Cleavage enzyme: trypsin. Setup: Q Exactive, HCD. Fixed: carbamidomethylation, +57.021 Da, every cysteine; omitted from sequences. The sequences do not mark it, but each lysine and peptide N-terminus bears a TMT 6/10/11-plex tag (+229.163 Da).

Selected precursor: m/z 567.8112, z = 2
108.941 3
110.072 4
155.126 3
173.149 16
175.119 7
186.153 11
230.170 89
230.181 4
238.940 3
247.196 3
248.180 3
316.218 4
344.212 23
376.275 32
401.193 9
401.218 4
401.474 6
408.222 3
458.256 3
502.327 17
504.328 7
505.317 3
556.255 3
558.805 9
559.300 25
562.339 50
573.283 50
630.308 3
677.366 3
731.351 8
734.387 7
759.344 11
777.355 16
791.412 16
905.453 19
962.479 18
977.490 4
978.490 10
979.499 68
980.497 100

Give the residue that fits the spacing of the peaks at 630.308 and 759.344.
The spacing comes out at 129.036. That corresponds to glutamate (E), residue mass 129.043.

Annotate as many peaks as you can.
230.170 = cleaved tag | 316.218 = a1+ | 344.212 = b1+ | 376.275 = y1+ | 458.256 = b3+ | 505.317 = y2+ | 556.255 = b4-NH3+ | 558.805 = precursor-H2O++ | 559.300 = precursor-NH3++ | 562.339 = y3+ | 573.283 = b4+ | 630.308 = b5+ | 677.366 = y4+ | 731.351 = a6+ | 734.387 = y5+ | 759.344 = b6+ | 791.412 = y6+

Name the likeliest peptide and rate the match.
1. NGGDGEK 0.99

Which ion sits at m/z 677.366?
At m/z 677.366 the ion is y4+, which denotes the last 4 residues (DGEK), charge 1+.